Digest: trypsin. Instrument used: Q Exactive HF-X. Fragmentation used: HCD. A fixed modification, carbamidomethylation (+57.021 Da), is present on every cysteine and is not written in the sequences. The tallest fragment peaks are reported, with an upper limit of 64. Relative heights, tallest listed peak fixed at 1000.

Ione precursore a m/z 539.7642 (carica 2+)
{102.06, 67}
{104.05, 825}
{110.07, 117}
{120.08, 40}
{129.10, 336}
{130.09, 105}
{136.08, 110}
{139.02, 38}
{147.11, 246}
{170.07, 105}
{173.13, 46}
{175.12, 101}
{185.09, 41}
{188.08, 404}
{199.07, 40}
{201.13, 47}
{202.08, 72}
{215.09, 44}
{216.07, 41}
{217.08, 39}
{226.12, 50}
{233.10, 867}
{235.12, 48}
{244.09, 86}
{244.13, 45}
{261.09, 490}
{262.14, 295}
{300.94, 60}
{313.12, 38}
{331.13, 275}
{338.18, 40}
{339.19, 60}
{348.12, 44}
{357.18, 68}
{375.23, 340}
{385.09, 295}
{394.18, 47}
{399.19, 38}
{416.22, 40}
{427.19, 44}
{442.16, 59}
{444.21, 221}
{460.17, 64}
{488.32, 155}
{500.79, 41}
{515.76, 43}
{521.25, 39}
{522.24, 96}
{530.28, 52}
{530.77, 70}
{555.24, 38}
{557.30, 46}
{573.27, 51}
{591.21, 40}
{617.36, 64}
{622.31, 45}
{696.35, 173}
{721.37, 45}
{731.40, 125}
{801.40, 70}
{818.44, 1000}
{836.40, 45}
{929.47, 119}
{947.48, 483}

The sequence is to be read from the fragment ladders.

The precursor has m/z 539.7642 and charge 2+, which gives a neutral mass of 1077.514 Da.

Reading from the C-terminal end, the y series starts at water plus a proton (19.018):
y1 147.11: +128.09 = K
y2 262.14: +115.03 = D
y3 375.23: +113.09 = L/I
y4 488.32: +113.09 = L/I
y5 617.36: +129.04 = E
y6 731.40: +114.04 = N
y7 818.44: +87.04 = S
y8 947.48: +129.04 = E
Final y -> MH+: 131.04 = M

b ladder (N-terminus first), start = proton (1.007):
b2 261.09: +260.08 = a gap, perhaps E + M
b3 348.12: +87.03 = S
b5 591.21: +243.09 = a gap, perhaps D + Q, or E + N, or G + W

MESNEIIDK is the matched peptide, and its calculated mass is 1077.501 Da. Telling L from I takes more than these masses.

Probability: 0.99
Explained peaks: imm. E (102.06); imm. M (104.05); y1-H2O (129.10); y1-NH3 (130.09); y1 (147.11); int(ES-H2O) (199.07); int(SN) (202.08); int(ES) (217.08); a2 (233.10); int(NE) (244.09); y2-H2O (244.13); b2 (261.09); y2 (262.14); int(ESN-H2O) (313.12); int(ESN) (331.13); b3 (348.12); int(NEI) (357.18); y3 (375.23); int(SNEI) (444.21); int(ESNE) (460.17); y4 (488.32); b5 (591.21); y5 (617.36); y6 (731.40); y7 (818.44); y8-H2O (929.47); y8 (947.48)